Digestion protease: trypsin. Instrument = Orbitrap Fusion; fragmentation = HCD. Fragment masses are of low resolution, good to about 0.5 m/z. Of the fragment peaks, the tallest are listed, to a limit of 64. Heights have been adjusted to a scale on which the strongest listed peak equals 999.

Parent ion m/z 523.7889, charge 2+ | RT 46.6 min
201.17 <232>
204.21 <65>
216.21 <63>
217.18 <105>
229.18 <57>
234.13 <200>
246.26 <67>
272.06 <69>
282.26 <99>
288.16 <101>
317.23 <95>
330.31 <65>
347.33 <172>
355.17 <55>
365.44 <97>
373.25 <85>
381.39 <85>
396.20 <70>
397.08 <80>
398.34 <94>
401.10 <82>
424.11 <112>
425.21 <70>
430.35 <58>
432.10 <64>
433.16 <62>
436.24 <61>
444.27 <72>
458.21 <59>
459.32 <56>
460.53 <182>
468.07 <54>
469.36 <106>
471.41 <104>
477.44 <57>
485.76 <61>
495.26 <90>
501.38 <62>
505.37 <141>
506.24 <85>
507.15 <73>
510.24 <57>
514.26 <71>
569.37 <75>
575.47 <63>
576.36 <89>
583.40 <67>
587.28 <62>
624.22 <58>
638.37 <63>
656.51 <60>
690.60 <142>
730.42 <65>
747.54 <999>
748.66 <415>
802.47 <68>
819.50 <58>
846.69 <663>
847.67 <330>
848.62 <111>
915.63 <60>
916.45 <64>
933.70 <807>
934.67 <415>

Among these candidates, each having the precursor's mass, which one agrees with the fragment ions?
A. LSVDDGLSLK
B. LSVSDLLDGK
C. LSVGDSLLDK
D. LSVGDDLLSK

Choose D, LSVGDDLLSK.

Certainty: secure, 99%
Explained peaks: 201.17 [b2], 216.21 [y2-H2O], 234.13 [y2], 282.26 [b3-H2O], 330.31 [y3-NH3], 347.33 [y3], 424.11 [y8++], 460.53 [y4], 569.37 [b6-H2O], 575.47 [y5], 587.28 [b6], 690.60 [y6], 730.42 [y7-NH3], 747.54 [y7], 748.66 [y7 M+1], 846.69 [y8], 847.67 [y8 M+1], 915.63 [y9-H2O], 933.70 [y9], 934.67 [y9 M+1]